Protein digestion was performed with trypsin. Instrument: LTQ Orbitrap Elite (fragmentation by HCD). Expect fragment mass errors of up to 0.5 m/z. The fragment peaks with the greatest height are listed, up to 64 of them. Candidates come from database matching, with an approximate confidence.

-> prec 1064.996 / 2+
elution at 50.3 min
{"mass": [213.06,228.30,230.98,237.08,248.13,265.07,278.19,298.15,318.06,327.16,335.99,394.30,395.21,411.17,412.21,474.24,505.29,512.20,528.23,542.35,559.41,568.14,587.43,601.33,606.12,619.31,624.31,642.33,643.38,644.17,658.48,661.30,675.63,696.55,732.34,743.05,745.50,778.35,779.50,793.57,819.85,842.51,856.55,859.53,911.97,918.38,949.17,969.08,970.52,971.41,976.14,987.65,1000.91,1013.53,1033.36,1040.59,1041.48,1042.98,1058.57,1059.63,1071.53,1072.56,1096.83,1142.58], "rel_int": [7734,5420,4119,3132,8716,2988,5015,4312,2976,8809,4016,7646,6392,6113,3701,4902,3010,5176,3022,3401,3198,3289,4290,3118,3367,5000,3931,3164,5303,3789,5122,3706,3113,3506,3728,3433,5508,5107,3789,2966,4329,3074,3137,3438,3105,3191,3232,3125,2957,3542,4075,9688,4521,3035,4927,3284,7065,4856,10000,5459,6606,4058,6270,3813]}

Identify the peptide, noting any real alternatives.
{"LNVLM(+15.99)ASNQAPDISFTYND": "very strong"}

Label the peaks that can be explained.
1058.57 (b10), 987.65 (b9), 327.16 (b3), 248.13 (y2), 1071.53 (y9), 411.17 (y3), 745.50 (b7), 1059.63 (b10 M+1), 228.30 (b2), 512.20 (y4), 658.48 (b6), 587.43 (b5), 1072.56 (y9 M+1), 1142.58 (y10), 859.53 (y7 or b8), 970.52 (b9-NH3)

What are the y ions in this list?
y2, y3, y4, y9 and y10.

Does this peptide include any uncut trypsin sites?
None present.

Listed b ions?
b2, b3, b5, b6, b7, b9 and b10.

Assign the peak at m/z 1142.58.
What appears at m/z 1142.58 is y10, namely the last 10 residues (APDISFTYND), charge 1+.